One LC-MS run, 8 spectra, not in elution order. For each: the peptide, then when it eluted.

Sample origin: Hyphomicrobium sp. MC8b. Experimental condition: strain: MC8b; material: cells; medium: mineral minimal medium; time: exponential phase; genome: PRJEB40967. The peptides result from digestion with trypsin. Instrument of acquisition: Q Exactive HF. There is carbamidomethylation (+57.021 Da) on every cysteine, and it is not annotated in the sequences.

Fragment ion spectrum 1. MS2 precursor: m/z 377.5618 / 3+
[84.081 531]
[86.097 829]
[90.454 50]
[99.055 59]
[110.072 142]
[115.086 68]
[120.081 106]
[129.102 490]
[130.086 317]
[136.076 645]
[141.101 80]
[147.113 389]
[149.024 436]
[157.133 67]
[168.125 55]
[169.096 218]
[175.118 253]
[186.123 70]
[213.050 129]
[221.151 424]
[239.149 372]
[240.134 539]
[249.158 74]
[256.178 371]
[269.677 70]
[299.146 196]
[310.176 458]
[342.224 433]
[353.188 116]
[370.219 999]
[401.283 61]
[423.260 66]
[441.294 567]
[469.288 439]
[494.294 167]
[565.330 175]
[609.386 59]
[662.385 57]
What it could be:
- VRNVPAALYK	secure
Fragment matches:
[84.081 531] immonium K-NH3
[86.097 829] immonium L/I
[90.454 50] ?
[99.055 59] ?
[110.072 142] ?
[115.086 68] ?
[120.081 106] b2-NH3++
[129.102 490] y1-H2O
[130.086 317] y1-NH3
[136.076 645] immonium Y
[141.101 80] internal-PA-CO
[147.113 389] y1
[149.024 436] ?
[157.133 67] ?
[168.125 55] ?
[169.096 218] internal-PA
[175.118 253] ?
[186.123 70] ?
[213.050 129] ?
[221.151 424] ?
[239.149 372] b2-NH3
[240.134 539] internal-PAA
[249.158 74] ?
[256.178 371] b2
[269.677 70] ?
[299.146 196] ?
[310.176 458] y2
[342.224 433] a3
[353.188 116] ?
[370.219 999] b3
[401.283 61] ?
[423.260 66] y3
[441.294 567] a4
[469.288 439] b4
[494.294 167] y4
[565.330 175] y5
[609.386 59] ?
[662.385 57] y6
Retention time: 25.7 min

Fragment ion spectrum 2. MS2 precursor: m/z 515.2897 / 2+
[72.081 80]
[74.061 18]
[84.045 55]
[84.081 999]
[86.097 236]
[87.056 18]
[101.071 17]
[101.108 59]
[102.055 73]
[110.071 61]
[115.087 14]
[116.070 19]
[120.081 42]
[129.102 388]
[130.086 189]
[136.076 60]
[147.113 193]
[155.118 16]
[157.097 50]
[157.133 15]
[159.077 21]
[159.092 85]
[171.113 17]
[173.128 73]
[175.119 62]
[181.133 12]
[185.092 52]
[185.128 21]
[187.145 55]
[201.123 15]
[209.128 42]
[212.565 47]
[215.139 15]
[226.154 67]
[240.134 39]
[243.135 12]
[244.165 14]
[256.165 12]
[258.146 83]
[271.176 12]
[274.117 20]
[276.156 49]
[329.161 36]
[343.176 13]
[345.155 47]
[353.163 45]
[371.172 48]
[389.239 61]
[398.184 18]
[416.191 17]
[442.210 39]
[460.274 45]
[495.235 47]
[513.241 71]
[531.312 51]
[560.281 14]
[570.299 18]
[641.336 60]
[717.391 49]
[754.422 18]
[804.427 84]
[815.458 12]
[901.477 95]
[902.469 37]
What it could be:
- KPSWAALEK	secure
Fragment matches:
[72.081 80] ?
[74.061 18] ?
[84.045 55] immonium E-H2O
[84.081 999] immonium K-NH3
[86.097 236] immonium L/I
[87.056 18] ?
[101.071 17] ?
[101.108 59] a1
[102.055 73] immonium E
[110.071 61] ?
[115.087 14] ?
[116.070 19] ?
[120.081 42] ?
[129.102 388] y1-H2O
[130.086 189] y1-NH3
[136.076 60] ?
[147.113 193] y1
[155.118 16] ?
[157.097 50] ?
[157.133 15] ?
[159.077 21] ?
[159.092 85] immonium W
[171.113 17] ?
[173.128 73] ?
[175.119 62] ?
[181.133 12] ?
[185.092 52] ?
[185.128 21] ?
[187.145 55] ?
[201.123 15] ?
[209.128 42] b2-NH3
[212.565 47] ?
[215.139 15] ?
[226.154 67] b2
[240.134 39] ?
[243.135 12] ?
[244.165 14] ?
[256.165 12] internal-AAL
[258.146 83] y2-H2O
[271.176 12] ?
[274.117 20] ?
[276.156 49] y2
[329.161 36] internal-WAA
[343.176 13] ?
[345.155 47] internal-SWA
[353.163 45] internal-PSW-H2O
[371.172 48] internal-PSW
[389.239 61] y3
[398.184 18] ?
[416.191 17] internal-SWAA
[442.210 39] internal-PSWA
[460.274 45] y4
[495.235 47] ?
[513.241 71] internal-PSWAA
[531.312 51] y5
[560.281 14] ?
[570.299 18] b5
[641.336 60] b6
[717.391 49] y6
[754.422 18] b7
[804.427 84] y7
[815.458 12] ?
[901.477 95] y8
[902.469 37] ?
Retention time: 29.1 min

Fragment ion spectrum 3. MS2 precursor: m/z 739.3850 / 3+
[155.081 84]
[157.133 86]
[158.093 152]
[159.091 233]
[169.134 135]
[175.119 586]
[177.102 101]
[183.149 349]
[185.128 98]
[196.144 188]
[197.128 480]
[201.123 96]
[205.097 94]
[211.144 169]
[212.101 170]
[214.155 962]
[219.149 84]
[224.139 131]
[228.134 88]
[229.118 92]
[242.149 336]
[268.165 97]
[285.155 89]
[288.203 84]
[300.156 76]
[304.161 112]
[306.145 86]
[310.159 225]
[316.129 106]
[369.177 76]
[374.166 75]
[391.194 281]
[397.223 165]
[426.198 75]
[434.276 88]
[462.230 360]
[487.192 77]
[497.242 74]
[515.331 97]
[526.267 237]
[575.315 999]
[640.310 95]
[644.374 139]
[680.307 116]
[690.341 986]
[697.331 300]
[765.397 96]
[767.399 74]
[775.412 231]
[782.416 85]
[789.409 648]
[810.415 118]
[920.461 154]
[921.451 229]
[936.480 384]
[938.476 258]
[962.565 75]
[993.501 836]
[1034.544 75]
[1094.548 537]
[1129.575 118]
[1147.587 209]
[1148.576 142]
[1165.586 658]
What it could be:
- QIPIWENGIATGFVDLASER	secure
Fragment matches:
[155.081 84] ?
[157.133 86] internal-IA-CO
[158.093 152] y1-NH3
[159.091 233] immonium W
[169.134 135] ?
[175.119 586] y1
[177.102 101] internal-GF-CO
[183.149 349] internal-IP-CO
[185.128 98] internal-IA
[196.144 188] ?
[197.128 480] ?
[201.123 96] internal-DL-CO
[205.097 94] internal-GF
[211.144 169] internal-IP
[212.101 170] ?
[214.155 962] a2
[219.149 84] ?
[224.139 131] b2-H2O
[228.134 88] ?
[229.118 92] internal-DL
[242.149 336] b2
[268.165 97] ?
[285.155 89] internal-NGI
[288.203 84] ?
[300.156 76] internal-DLA
[304.161 112] y2
[306.145 86] internal-TGF
[310.159 225] ?
[316.129 106] internal-WE
[369.177 76] ?
[374.166 75] y3-NH3
[391.194 281] y3
[397.223 165] internal-PIW
[426.198 75] ?
[434.276 88] b4-H2O
[462.230 360] y4
[487.192 77] internal-WENG
[497.242 74] ?
[515.331 97] ?
[526.267 237] internal-PIWE
[575.315 999] y5
[640.310 95] internal-PIWEN
[644.374 139] ?
[680.307 116] ?
[690.341 986] y6
[697.331 300] internal-PIWENG
[765.397 96] ?
[767.399 74] ?
[775.412 231] ?
[782.416 85] ?
[789.409 648] y7
[810.415 118] ?
[920.461 154] b8-H2O
[921.451 229] b8-NH3
[936.480 384] y8
[938.476 258] b8
[962.565 75] ?
[993.501 836] y9
[1034.544 75] ?
[1094.548 537] y10
[1129.575 118] ?
[1147.587 209] ?
[1148.576 142] ?
[1165.586 658] y11
Retention time: 85.5 min

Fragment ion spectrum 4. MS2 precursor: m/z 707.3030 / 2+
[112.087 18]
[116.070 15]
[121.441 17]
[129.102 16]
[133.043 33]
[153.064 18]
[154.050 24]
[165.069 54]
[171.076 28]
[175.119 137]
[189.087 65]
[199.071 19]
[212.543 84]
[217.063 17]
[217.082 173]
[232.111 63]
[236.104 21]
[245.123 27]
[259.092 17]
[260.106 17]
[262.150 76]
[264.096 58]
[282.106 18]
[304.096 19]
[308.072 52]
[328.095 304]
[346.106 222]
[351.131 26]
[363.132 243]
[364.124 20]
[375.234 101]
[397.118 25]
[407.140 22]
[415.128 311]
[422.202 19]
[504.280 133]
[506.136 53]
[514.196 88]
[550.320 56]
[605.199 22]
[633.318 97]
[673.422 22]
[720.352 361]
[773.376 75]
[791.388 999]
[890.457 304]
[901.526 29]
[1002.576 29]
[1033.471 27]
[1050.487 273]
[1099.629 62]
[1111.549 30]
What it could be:
- ESM[Oxidation]CVASEELSR	secure
Fragment matches:
[112.087 18] immonium R-NH3
[116.070 15] ?
[121.441 17] ?
[129.102 16] ?
[133.043 33] immonium C(cam)
[153.064 18] ?
[154.050 24] ?
[165.069 54] ?
[171.076 28] ?
[175.119 137] y1
[189.087 65] a2
[199.071 19] b2-H2O
[212.543 84] ?
[217.063 17] ?
[217.082 173] b2
[232.111 63] internal-CV-CO
[236.104 21] ?
[245.123 27] y2-NH3
[259.092 17] internal-EE
[260.106 17] internal-CV
[262.150 76] y2
[264.096 58] ?
[282.106 18] ?
[304.096 19] ?
[308.072 52] internal-M[Oxidation]C
[328.095 304] ?
[346.106 222] b3-H2O
[351.131 26] ?
[363.132 243] ?
[364.124 20] ?
[375.234 101] y3
[397.118 25] ?
[407.140 22] internal-M[Oxidation]CV
[415.128 311] ?
[422.202 19] ?
[504.280 133] y4
[506.136 53] b4-H2O
[514.196 88] ?
[550.320 56] ?
[605.199 22] ?
[633.318 97] y5
[673.422 22] ?
[720.352 361] y6
[773.376 75] y7-H2O
[791.388 999] y7
[890.457 304] y8
[901.526 29] ?
[1002.576 29] ?
[1033.471 27] ?
[1050.487 273] y9
[1099.629 62] ?
[1111.549 30] ?
Retention time: 27.6 min

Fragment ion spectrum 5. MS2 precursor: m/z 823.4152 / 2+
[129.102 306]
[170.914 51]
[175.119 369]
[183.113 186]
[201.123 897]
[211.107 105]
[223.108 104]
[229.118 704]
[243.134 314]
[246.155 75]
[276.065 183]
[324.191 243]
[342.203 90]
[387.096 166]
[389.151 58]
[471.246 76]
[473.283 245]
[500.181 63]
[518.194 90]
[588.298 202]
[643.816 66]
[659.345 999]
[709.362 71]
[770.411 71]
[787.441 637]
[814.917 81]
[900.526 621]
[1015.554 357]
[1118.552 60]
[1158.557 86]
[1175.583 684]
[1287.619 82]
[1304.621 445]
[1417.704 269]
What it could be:
- EVLECDLKGENIAR	secure
Fragment matches:
[129.102 306] ?
[170.914 51] ?
[175.119 369] y1
[183.113 186] ?
[201.123 897] a2
[211.107 105] b2-H2O
[223.108 104] ?
[229.118 704] b2
[243.134 314] internal-LE
[246.155 75] y2
[276.065 183] internal-CD
[324.191 243] b3-H2O
[342.203 90] b3
[387.096 166] ?
[389.151 58] internal-CDL
[471.246 76] b4
[473.283 245] y4
[500.181 63] ?
[518.194 90] internal-LECD
[588.298 202] y10++
[643.816 66] y11-H2O++
[659.345 999] y6
[709.362 71] y12++
[770.411 71] y7-NH3
[787.441 637] y7
[814.917 81] precursor-NH3++
[900.526 621] y8
[1015.554 357] y9
[1118.552 60] ?
[1158.557 86] y10-NH3
[1175.583 684] y10
[1287.619 82] y11-NH3
[1304.621 445] y11
[1417.704 269] y12
Retention time: 39.4 min

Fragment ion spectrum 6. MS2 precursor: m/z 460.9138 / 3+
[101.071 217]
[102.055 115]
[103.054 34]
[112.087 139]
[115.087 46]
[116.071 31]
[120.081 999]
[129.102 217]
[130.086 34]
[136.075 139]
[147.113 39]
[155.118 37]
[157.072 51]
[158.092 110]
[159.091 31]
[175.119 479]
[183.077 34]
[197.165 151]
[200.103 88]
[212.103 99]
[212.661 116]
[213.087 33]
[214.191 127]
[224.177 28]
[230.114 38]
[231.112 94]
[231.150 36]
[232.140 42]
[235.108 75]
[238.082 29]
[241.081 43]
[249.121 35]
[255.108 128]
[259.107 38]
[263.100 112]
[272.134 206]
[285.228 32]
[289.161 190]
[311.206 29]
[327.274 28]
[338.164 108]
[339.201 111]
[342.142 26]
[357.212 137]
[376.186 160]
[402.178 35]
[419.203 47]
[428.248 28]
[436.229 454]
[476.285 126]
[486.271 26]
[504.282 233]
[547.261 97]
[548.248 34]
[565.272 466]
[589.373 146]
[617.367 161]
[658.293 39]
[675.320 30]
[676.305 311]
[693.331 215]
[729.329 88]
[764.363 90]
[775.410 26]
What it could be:
- KLDFLAQEFNR	secure
Fragment matches:
[101.071 217] immonium Q
[102.055 115] immonium E
[103.054 34] ?
[112.087 139] immonium R-NH3
[115.087 46] ?
[116.071 31] ?
[120.081 999] immonium F
[129.102 217] ?
[130.086 34] ?
[136.075 139] ?
[147.113 39] ?
[155.118 37] ?
[157.072 51] ?
[158.092 110] y1-NH3
[159.091 31] ?
[175.119 479] y1
[183.077 34] ?
[197.165 151] ?
[200.103 88] internal-AQ
[212.103 99] ?
[212.661 116] ?
[213.087 33] ?
[214.191 127] a2
[224.177 28] b2-H2O
[230.114 38] ?
[231.112 94] ?
[231.150 36] ?
[232.140 42] ?
[235.108 75] internal-DF-CO
[238.082 29] ?
[241.081 43] ?
[249.121 35] ?
[255.108 128] ?
[259.107 38] ?
[263.100 112] internal-DF
[272.134 206] y2-NH3
[285.228 32] ?
[289.161 190] y2
[311.206 29] ?
[327.274 28] ?
[338.164 108] y5-H2O++
[339.201 111] b3-H2O
[342.142 26] ?
[357.212 137] b3
[376.186 160] internal-LDF
[402.178 35] ?
[419.203 47] y3-NH3
[428.248 28] ?
[436.229 454] y3
[476.285 126] a4
[486.271 26] b4-H2O
[504.282 233] b4
[547.261 97] y4-H2O
[548.248 34] y4-NH3
[565.272 466] y4
[589.373 146] a5
[617.367 161] b5
[658.293 39] ?
[675.320 30] y5-H2O
[676.305 311] y5-NH3
[693.331 215] y5
[729.329 88] ?
[764.363 90] y6
[775.410 26] ?
Retention time: 59.8 min

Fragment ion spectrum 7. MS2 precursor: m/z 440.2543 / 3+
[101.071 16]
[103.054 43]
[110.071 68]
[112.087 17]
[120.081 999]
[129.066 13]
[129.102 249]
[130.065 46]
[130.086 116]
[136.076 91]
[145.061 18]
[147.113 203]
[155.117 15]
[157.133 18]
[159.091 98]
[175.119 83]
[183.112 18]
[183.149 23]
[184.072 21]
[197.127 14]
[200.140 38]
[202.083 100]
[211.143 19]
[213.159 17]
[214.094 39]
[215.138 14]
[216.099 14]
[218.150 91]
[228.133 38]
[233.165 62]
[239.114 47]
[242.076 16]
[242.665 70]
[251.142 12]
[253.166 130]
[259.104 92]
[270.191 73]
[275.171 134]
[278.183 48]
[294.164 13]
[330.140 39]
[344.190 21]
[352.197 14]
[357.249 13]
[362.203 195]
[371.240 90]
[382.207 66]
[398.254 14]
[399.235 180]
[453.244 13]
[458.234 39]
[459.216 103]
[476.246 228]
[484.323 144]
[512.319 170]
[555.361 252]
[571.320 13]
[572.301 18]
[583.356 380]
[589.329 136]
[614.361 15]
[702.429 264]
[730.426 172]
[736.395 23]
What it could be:
- LRELAFLNSGAK	secure
Fragment matches:
[101.071 16] internal-GA-CO
[103.054 43] ?
[110.071 68] ?
[112.087 17] immonium R-NH3
[120.081 999] immonium F
[129.066 13] internal-GA
[129.102 249] y1-H2O
[130.065 46] ?
[130.086 116] y1-NH3
[136.076 91] ?
[145.061 18] internal-SG
[147.113 203] y1
[155.117 15] ?
[157.133 18] ?
[159.091 98] ?
[175.119 83] ?
[183.112 18] ?
[183.149 23] ?
[184.072 21] internal-NS-H2O
[197.127 14] ?
[200.140 38] y2-H2O
[202.083 100] internal-NS
[211.143 19] ?
[213.159 17] ?
[214.094 39] ?
[215.138 14] ?
[216.099 14] internal-SGA
[218.150 91] y2
[228.133 38] internal-LN
[233.165 62] ?
[239.114 47] ?
[242.076 16] ?
[242.665 70] ?
[251.142 12] ?
[253.166 130] b2-NH3
[259.104 92] internal-NSG
[270.191 73] b2
[275.171 134] y3
[278.183 48] ?
[294.164 13] ?
[330.140 39] internal-NSGA
[344.190 21] y4-H2O
[352.197 14] ?
[357.249 13] ?
[362.203 195] y4
[371.240 90] a3
[382.207 66] b3-NH3
[398.254 14] ?
[399.235 180] b3
[453.244 13] ?
[458.234 39] y5-H2O
[459.216 103] y5-NH3
[476.246 228] y5
[484.323 144] a4
[512.319 170] b4
[555.361 252] a5
[571.320 13] y6-H2O
[572.301 18] y6-NH3
[583.356 380] b5
[589.329 136] y6
[614.361 15] ?
[702.429 264] a6
[730.426 172] b6
[736.395 23] y7
Retention time: 47.6 min

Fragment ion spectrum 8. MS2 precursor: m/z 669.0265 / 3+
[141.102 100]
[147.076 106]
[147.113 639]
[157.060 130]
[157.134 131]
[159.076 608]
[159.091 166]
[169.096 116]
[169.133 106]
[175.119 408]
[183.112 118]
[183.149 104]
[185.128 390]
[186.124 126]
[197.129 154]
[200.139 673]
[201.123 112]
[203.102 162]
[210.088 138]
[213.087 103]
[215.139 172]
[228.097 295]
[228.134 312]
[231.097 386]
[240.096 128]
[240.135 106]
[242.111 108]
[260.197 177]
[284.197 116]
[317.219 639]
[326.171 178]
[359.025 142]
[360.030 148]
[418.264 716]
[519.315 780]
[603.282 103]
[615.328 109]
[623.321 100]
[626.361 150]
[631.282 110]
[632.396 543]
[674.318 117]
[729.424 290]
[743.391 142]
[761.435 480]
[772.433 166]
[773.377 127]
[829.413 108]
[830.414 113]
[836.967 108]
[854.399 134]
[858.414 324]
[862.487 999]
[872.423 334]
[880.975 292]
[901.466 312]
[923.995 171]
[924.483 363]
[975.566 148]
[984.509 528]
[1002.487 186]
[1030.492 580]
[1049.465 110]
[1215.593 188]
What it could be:
- ASSSANRVQEITEITTGLK	secure
Fragment matches:
[141.102 100] ?
[147.076 106] ?
[147.113 639] y1
[157.060 130] ?
[157.134 131] ?
[159.076 608] b2
[159.091 166] ?
[169.096 116] ?
[169.133 106] ?
[175.119 408] ?
[183.112 118] ?
[183.149 104] ?
[185.128 390] ?
[186.124 126] ?
[197.129 154] internal-IT-H2O
[200.139 673] internal-VQ-CO
[201.123 112] y4-NH3++
[203.102 162] internal-TT
[210.088 138] ?
[213.087 103] internal-TE-H2O
[215.139 172] internal-IT
[228.097 295] b3-H2O
[228.134 312] internal-VQ
[231.097 386] internal-TE
[240.096 128] ?
[240.135 106] ?
[242.111 108] ?
[260.197 177] y2
[284.197 116] ?
[317.219 639] y3
[326.171 178] ?
[359.025 142] ?
[360.030 148] ?
[418.264 716] y4
[519.315 780] y5
[603.282 103] ?
[615.328 109] ?
[623.321 100] ?
[626.361 150] ?
[631.282 110] ?
[632.396 543] y6
[674.318 117] b7
[729.424 290] ?
[743.391 142] ?
[761.435 480] y7
[772.433 166] ?
[773.377 127] b8
[829.413 108] ?
[830.414 113] ?
[836.967 108] y15++
[854.399 134] ?
[858.414 324] ?
[862.487 999] y8
[872.423 334] ?
[880.975 292] ?
[901.466 312] b9
[923.995 171] y17++
[924.483 363] ?
[975.566 148] y9
[984.509 528] ?
[1002.487 186] ?
[1030.492 580] b10
[1049.465 110] ?
[1215.593 188] ?
Retention time: 55.8 min